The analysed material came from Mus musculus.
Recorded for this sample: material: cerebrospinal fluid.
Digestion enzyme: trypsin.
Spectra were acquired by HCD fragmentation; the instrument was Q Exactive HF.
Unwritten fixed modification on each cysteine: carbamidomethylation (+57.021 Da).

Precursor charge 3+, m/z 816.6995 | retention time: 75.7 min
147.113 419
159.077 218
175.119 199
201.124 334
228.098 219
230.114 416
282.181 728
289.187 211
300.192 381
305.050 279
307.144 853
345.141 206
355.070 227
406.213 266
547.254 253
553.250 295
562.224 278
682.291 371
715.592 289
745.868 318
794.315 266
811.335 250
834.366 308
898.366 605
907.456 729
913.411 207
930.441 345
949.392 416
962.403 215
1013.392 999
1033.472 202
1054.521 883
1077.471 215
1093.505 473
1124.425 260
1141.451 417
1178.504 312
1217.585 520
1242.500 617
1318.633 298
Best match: LSVLCQDNYLTQDSEEM[Oxidation]VCK, 0.99
Calculated monoisotopic mass: 2447.0655 Da
Protein match: Complement factor H (Cfh, P06909)
Position in protein: 832-851
Species: Mus musculus
Precursor neutral mass: 2447.077 Da
Residues the ladder does not order: L1-S2, L4-N8
Interpreted peaks: 147.11 (y1), 201.12 (b2), 230.11 (internal-TQ), 282.18 (b3-18), 300.19 (b3), 307.14 (y2), 345.14 (internal-TQD), 406.21 (y3), 553.25 (y4), 562.22 (y9-18^2+), 682.29 (y5), 794.32 (y6-17), 811.34 (y6), 834.37 (y7-64), 898.37 (y7), 913.41 (b8-17), 930.44 (b8), 949.39 (y8-64), 1013.39 (y8), 1093.51 (b9), 1124.43 (y9-17), 1141.45 (y9), 1178.50 (y10-64), 1242.50 (y10)